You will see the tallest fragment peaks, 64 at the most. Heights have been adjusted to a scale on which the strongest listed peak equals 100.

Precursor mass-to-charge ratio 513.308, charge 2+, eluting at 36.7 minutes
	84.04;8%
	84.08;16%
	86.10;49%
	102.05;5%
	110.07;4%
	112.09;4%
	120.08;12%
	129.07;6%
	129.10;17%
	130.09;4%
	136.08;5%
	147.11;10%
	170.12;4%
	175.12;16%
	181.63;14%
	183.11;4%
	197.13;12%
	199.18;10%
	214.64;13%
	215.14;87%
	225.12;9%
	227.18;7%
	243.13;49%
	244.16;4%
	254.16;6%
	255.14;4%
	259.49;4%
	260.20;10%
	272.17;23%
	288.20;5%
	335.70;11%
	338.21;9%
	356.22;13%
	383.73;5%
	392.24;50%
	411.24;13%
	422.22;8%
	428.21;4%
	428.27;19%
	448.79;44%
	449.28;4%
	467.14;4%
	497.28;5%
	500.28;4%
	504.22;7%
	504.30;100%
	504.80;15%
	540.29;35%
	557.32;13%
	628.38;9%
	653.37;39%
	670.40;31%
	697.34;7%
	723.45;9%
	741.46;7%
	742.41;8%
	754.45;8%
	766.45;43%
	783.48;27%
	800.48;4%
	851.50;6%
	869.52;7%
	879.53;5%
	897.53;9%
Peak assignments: y1 +R 175.12, y2 +P 272.17, y3 +R 428.27, y4 +E 557.32, y5 +L 670.40, y5^2 335.70, y6 +L 783.48, y6^2 392.24, y7^2 +I 448.79, b2 +EI 243.13, b3 +L 356.22, b6 +LER 754.45, b7 +P 851.50, y2-H2O 254.16, y2-NH3 255.14, y3-NH3 411.24, y4-NH3 540.29, y5-NH3 653.37, y6-NH3 766.45, y6-NH3^2 383.73, b2-H2O 225.12, b3-H2O 338.21, a1 102.05, a2 215.14, precursor-H2O^2 504.30, precursor-NH3^2 504.80, IL-CO internal 199.18, IL internal 227.18, imm E-H2O 84.04, imm L/I 86.10, imm R-NH3 112.09
Match: EILLERPR, 0.99
Modified residues: none
Calculated monoisotopic mass: 1024.6029 Da
Explained intensity: 76%
Backbone bonds with an ion: 7 of 7

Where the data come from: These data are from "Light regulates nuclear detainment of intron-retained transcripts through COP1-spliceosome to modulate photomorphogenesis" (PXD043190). Species: Arabidopsis thaliana. The sample: genotype: DCS2 overexpression (YFP tag); treatment: immunoprecipitation bait DCS2 (YFP tag). Digestion protease: trypsin. Fragmentation: HCD; instrument: Orbitrap Fusion.